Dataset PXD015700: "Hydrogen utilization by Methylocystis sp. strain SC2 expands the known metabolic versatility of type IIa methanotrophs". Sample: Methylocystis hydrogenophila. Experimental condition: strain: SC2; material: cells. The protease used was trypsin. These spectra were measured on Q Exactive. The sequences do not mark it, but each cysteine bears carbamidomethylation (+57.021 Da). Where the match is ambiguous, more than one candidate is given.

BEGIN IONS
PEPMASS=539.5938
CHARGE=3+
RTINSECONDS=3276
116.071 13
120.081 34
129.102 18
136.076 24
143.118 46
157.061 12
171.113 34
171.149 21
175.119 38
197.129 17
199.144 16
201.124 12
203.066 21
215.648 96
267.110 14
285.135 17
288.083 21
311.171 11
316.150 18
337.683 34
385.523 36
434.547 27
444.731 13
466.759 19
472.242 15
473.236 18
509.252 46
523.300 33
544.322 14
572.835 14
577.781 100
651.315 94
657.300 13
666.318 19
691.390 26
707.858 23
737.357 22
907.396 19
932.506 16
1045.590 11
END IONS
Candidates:
#1 SDIFHEVDEDVRR, near certain, 99%
Mods: none | Monoisotopic mass: 1615.7590 Da | Error: +0.3 ppm | Intensity explained: 54% | Bonds covered: 8 of 12 | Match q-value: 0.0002 | Residues the ladder does not order: S1-D2, V7-D8, E9-D10, V11-R12
Annotated peaks: 175.119 [y1] | 215.648 [y3^2+] | 337.683 [y5^2+] | 444.731 [y7^2+] | 509.252 [y8^2+] | 577.781 [y9^2+] | 651.315 [y10^2+] | 434.547 [y10^3+] | 707.858 [y11^2+] | 472.242 [y11^3+] | 203.066 [b2] | 316.150 [b3] | 267.110 [int(HE)] | 285.135 [int(FH)] | 120.081 [imm F]